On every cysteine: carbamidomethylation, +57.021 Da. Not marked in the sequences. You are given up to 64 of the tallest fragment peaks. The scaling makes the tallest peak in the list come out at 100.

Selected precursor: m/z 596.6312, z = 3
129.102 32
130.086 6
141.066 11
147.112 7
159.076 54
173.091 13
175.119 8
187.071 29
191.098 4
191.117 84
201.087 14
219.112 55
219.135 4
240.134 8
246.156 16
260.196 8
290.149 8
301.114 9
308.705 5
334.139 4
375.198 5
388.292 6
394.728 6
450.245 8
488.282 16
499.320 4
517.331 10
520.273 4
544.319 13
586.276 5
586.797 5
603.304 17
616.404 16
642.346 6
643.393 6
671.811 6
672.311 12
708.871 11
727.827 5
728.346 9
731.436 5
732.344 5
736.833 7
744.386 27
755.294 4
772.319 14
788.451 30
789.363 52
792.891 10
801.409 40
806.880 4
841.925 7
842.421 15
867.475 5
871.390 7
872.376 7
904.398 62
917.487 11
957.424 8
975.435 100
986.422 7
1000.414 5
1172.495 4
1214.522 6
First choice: DANAERDVEGDVEKIK [0.99]
Modified residues: none | Elemental formula: C73H122N22O30 | Precursor error: +1.1 ppm | Backbone bonds with an ion: 12 of 15 | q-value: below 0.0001 | Source protein: Electron transfer flavoprotein subunit beta (BATR1942_12025, A0ABM5LZL8) | Position in protein: 152-167 | Organism: Bacillus atrophaeus | Stretches of unproven order: D1-A2, E5-D7
Fragment annotation: 147.112 is y1+; 260.196 is y2+; 388.292 is y3+; 517.331 is y4+; 616.404 is y5+; 308.705 is y5++; 731.436 is y6+; 788.451 is y7+; 394.728 is y7++; 917.487 is y8+; 708.871 is y12++; 744.386 is y13++; 801.409 is y14++; 187.071 is b2+; 301.114 is b3+; 772.319 is b7+; 871.390 is b8+; 1172.495 is b11+; 129.102 is y1-H2O+; 130.086 is y1-NH3+; 499.320 is y4-H2O+; 450.245 is y8-H2O++; 792.891 is y14-NH3++; 755.294 is b7-NH3+; 159.076 is a2+
Likely also present: AFADGEDLEAR [z=2] - 175.119 is y1+; 219.112 is b2+; 246.156 is y2+; 290.149 is b3+; 375.198 is y3+; 488.282 is y4+; 904.398 is y8+; 975.435 is y9+

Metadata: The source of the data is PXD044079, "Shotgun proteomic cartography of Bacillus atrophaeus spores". Taxon: Bacillus atrophaeus ATCC 9372. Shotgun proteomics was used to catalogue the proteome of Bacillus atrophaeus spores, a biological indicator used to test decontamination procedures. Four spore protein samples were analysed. Sample conditions: strain: ATCC 9372; material: spores; extract: SDS-PAGE single band, trypsin digest. Enzymatic digestion was performed using trypsin. For these measurements the instrument was Q Exactive HF.